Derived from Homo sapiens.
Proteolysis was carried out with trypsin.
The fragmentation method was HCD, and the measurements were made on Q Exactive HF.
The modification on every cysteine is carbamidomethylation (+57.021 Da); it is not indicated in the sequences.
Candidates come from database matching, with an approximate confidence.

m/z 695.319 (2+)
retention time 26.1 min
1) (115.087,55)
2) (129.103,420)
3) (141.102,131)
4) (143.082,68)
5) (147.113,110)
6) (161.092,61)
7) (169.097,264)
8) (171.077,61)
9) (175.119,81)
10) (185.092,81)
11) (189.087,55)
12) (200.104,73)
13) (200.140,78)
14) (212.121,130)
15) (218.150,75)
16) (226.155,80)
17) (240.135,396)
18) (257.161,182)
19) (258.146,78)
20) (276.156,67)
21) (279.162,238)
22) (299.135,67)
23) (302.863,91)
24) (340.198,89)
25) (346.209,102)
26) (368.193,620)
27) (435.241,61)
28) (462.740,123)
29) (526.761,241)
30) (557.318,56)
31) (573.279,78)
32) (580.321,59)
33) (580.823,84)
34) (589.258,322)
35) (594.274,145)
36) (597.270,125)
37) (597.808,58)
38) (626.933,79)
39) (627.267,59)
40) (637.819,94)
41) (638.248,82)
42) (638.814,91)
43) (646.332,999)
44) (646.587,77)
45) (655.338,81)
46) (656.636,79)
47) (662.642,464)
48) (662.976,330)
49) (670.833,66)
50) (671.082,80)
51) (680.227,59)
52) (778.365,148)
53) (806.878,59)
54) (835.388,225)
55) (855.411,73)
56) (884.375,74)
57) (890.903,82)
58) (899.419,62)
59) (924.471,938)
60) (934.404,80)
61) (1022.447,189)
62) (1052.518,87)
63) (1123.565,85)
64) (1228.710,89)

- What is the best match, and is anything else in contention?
  PAAQPS(+79.97)FHQAQK, probability 0.99

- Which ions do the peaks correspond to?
  646.332 [p-98(2+)], 924.471 [y8-98], 368.193 [b4], 129.103 [y1-18], 240.135 [b3], 169.097 [b2], 1022.447 [y8], 257.161 [y2-18], 141.102 [a2], 462.740 [y8-98(2+)], 147.113 [y1], 346.209 [y3], 340.198 [a4], 1123.565 [y10-98], 573.279 [b11-98(2+)], 258.146 [y2-17], 200.104 [internal AQ], 143.082 [internal AA], 597.808 [y11-98(2+)], 115.087 [internal AA-28]

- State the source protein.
  BAG family molecular chaperone regulator 3 (BAG3, O95817), residues 219 to 230.

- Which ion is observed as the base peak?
  mz=646.332; ion=p-98(2+); description=the whole peptide after loss of phosphoric acid

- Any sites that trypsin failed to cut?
  Zero.

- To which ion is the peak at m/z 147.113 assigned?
  The signal at m/z 147.113 corresponds to y1, namely the last residue (K), charge 1+.